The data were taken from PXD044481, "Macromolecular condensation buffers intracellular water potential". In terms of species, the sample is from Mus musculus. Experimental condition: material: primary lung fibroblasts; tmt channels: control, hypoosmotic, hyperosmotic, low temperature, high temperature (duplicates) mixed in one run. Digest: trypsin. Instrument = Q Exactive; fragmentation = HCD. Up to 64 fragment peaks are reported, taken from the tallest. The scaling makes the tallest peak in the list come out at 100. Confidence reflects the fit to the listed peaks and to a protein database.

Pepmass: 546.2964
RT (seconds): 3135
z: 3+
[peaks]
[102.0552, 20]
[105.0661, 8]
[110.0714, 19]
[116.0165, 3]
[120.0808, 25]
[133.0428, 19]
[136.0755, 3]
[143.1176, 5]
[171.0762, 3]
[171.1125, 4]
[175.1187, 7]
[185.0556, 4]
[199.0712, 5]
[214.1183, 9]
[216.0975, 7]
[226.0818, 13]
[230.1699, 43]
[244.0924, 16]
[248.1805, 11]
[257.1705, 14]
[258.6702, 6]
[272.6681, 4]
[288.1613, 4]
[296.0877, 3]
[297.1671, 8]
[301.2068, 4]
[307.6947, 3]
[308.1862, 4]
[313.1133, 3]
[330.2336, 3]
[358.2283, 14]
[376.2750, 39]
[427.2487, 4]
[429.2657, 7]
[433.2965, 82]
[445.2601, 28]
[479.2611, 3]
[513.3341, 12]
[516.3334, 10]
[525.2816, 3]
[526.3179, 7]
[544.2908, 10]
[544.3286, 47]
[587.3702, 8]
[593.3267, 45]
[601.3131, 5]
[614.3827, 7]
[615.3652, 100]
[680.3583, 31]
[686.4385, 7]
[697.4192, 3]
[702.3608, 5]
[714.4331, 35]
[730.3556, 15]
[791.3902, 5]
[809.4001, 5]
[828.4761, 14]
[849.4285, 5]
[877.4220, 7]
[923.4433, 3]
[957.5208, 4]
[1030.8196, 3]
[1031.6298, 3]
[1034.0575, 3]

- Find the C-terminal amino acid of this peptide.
  Lysine, K.

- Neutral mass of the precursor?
  Result 1635.867 Da; calc: (m/z − 1.00728) × 3.

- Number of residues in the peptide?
  11 residues.

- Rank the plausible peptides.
  [TMT6plex]-QSVAVNESC[Carbamidomethyl]GK[TMT6plex], high, 99%

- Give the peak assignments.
  * 102.0552 = imm(E)
* 133.0428 = imm(C(cam))
* 143.1176 = internal-VA-CO
* 171.1125 = internal-VA
* 214.1183 = internal-VN
* 216.0975 = internal-NE-CO
* 226.0818 = internal-NE-H2O
* 230.1699 = cleaved tag
* 244.0924 = internal-NE
* 297.1671 = y3 2+
* 330.2336 = a1
* 358.2283 = b1
* 376.2750 = y1
* 427.2487 = b2-H2O
* 433.2965 = y2
* 445.2601 = b2
* 516.3334 = a3
* 526.3179 = b3-H2O
* 544.3286 = b3
* 587.3702 = a4
* 593.3267 = y3
* 615.3652 = b4
* 680.3583 = y4
* 686.4385 = a5
* 714.4331 = b5
* 791.3902 = y5-H2O
* 809.4001 = y5
* 828.4761 = b6
* 923.4433 = y6
* 957.5208 = b7

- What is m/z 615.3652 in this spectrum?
  mz=615.3652; ion=b4; description=the first 4 residues (QSVA), charge 1+

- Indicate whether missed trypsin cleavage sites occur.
  Count: 0.

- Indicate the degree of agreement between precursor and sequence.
  With a calculated m/z of 546.2958, the error comes to +1.1 ppm.

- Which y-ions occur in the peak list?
  y1, y2, y3, y4, y5 and y6.